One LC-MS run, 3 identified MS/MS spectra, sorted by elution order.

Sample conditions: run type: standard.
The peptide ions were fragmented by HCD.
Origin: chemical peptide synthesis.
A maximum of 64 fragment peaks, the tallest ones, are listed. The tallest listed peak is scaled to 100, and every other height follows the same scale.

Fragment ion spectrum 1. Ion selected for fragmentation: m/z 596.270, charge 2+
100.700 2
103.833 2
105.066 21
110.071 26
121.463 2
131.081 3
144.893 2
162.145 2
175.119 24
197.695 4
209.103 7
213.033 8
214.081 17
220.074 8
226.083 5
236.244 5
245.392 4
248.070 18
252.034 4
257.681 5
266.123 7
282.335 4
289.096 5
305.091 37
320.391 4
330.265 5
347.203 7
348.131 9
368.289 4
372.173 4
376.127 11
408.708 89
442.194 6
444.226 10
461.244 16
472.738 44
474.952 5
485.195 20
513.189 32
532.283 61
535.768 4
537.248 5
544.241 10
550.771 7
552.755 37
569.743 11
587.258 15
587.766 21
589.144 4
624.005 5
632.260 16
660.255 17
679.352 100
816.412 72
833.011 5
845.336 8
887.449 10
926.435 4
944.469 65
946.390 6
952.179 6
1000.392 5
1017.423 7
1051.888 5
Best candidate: SC[Carbamidomethyl]GAHFANTAR
Confidence in the match: 99%
Also possible: -
Order taken from the database: none
Ion assignments: imm(H) 110.071 | y1 175.119 | int AH 209.103 | a2 220.074 | b2 248.070 | int GAH 266.123 | int C[Carbamidomethyl]GA 289.096 | b3 305.091 | y3 347.203 | a4 348.131 | b4 376.127 | y7++ 408.708 | y8++ 444.226 | y4 461.244 | y9++ 472.738 | a5 485.195 | b5 513.189 | y5 532.283 | y10-NH3++ 544.241 | y10++ 552.755 | precursor-H2O++ 587.258 | a6 632.260 | b6 660.255 | y6 679.352 | y7 816.412 | b8 845.336 | y8 887.449 | y9 944.469 | b9 946.390 | b10-NH3 1000.392 | b10 1017.423

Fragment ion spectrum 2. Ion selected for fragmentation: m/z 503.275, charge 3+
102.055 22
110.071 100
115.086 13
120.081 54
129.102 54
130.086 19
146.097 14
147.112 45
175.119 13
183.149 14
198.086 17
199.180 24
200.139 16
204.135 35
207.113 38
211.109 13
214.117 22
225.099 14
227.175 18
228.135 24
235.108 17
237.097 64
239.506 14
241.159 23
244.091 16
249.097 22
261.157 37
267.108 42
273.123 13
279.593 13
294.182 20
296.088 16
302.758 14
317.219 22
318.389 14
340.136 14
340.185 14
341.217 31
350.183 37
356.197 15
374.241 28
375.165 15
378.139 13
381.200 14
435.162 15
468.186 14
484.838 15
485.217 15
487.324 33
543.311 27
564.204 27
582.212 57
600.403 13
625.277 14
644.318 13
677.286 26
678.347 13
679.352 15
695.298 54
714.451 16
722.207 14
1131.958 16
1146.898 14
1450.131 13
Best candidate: EHEGEIVNIILNK
Confidence in the match: 99%
Also possible: -
Order taken from the database: E1-H2, E3-E5
Ion assignments: a1 102.055 | imm(H) 110.071 | y1-H2O 129.102 | y1-NH3 130.086 | y1 147.112 | b2-H2O 249.097 | y2 261.157 | b2 267.108 | int NII 341.217 | y3 374.241 | b3-H2O 378.139 | b4-H2O 435.162 | y4 487.324 | b5-H2O 564.204 | b5 582.212 | y5 600.403 | b6-H2O 677.286 | b6 695.298 | y6 714.451

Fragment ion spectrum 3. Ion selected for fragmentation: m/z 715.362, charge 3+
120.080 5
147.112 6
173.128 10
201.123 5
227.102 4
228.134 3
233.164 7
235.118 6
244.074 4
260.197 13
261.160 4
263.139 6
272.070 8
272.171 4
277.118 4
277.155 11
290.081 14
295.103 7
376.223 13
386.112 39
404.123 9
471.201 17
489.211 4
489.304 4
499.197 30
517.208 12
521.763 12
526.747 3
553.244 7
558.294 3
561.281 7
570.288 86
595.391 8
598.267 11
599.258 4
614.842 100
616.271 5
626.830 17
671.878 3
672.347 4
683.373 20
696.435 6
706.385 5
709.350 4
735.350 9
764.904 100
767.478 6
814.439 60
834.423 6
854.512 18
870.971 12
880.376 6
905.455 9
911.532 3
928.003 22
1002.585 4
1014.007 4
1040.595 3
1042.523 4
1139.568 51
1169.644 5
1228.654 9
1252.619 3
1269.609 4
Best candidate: EC[Carbamidomethyl]NLVYLIPHAVGSSEDLK
Confidence in the match: 99%
Also possible: -
Order taken from the database: G13-D17
Ion assignments: y1 147.112 | int NL 228.134 | int PH 235.118 | y2 260.197 | int VY 263.139 | b2-H2O 272.070 | int YL 277.155 | b2 290.081 | int LVY 376.223 | b3-H2O 386.112 | b3 404.123 | a4 489.211 | int LVYL 489.304 | b4-H2O 499.197 | b4 517.208 | y10++ 521.763 | y11-H2O++ 561.281 | y11++ 570.288 | b5-H2O 598.267 | b5 616.271 | y12++ 626.830 | y18+++ 672.347 | y13++ 683.373 | precursor-H2O+++ 709.350 | y7 735.350 | y14++ 764.904 | y15++ 814.439 | y8 834.423 | y16++ 870.971 | y9 905.455 | y17++ 928.003 | y10 1042.523 | y11 1139.568